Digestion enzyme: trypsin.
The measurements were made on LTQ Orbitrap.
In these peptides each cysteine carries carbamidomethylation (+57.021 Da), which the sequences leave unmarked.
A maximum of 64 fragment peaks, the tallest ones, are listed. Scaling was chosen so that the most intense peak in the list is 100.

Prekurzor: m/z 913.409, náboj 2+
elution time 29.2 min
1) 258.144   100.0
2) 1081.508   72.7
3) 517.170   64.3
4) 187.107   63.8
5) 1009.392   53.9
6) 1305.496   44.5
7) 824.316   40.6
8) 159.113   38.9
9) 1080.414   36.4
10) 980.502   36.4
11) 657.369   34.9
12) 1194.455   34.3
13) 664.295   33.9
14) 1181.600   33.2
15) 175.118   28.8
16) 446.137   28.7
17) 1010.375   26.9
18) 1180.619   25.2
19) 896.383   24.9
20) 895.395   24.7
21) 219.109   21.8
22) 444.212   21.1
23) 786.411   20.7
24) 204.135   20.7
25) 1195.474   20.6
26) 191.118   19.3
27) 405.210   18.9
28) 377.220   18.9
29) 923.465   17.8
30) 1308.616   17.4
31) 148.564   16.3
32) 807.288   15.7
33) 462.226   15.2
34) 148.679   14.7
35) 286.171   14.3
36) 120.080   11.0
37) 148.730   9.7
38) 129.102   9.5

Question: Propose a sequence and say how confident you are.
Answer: SVAFVQNAGQCSDEEGK, 99%

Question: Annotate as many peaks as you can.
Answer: {"204.14": "y2+", "462.23": "y4+", "824.32": "y7+", "1009.39": "y9+", "1080.41": "y10+", "1194.46": "y11+", "187.11": "b2+", "258.14": "b3+", "405.21": "b4+", "129.10": "y1-H2O+", "444.21": "y4-H2O+", "807.29": "y7-NH3+", "1305.50": "y12-NH3+", "159.11": "a2+", "377.22": "a4+", "120.08": "imm(F)"}

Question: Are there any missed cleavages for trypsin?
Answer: No missed sites.

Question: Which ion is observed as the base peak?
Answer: Peak at m/z 258.144, assigned b3+: the first 3 residues (SVA), charge 1+.

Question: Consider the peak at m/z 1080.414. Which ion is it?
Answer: m/z 1080.414 corresponds to y10+, i.e. the last 10 residues (AGQCSDEEGK), charge 1+.